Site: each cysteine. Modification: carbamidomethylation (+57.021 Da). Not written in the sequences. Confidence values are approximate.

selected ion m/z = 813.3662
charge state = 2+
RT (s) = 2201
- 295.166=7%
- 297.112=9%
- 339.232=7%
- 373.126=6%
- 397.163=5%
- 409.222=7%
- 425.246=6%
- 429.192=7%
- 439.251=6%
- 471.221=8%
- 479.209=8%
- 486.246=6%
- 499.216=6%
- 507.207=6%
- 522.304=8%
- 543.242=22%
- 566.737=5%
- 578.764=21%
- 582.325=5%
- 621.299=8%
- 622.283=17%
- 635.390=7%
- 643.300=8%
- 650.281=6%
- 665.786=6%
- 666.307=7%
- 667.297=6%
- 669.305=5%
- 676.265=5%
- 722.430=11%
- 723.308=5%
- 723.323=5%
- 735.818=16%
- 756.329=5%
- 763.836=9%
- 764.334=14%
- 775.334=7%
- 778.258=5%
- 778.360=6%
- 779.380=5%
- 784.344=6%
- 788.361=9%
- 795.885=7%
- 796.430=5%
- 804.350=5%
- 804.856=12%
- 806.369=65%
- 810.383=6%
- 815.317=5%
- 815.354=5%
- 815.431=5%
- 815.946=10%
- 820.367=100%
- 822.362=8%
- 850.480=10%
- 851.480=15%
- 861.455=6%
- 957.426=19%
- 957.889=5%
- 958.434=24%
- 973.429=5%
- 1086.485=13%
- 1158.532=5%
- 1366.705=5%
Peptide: VGPESAGAHPGPACYR (0.99)
Mods: only the fixed ones; Calculated mass: 1624.7416 Da; Share of listed intensity explained: 44%; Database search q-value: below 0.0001; Neutral mass: 1624.718 Da; Residues whose order the peaks leave open: G2-E4, G7-A8, G11-R16
Ions assigned: 543.242 is y10^2, 578.764 is y11^2, 622.283 is y12^2, 669.305 is b8, 723.323 is y6, 763.836 is y15^2, 764.334 is y15^2+i, 788.361 is b9-H2O, 804.856 is prec-NH3^2, 806.369 is b9, 820.367 is y7, 957.426 is y8

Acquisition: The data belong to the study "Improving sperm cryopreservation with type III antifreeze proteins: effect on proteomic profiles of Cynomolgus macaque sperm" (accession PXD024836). Sample conditions: organism: Macaca fascicularis; material: sperm. Proteins were digested with trypsin. These spectra were measured on timsTOF Pro.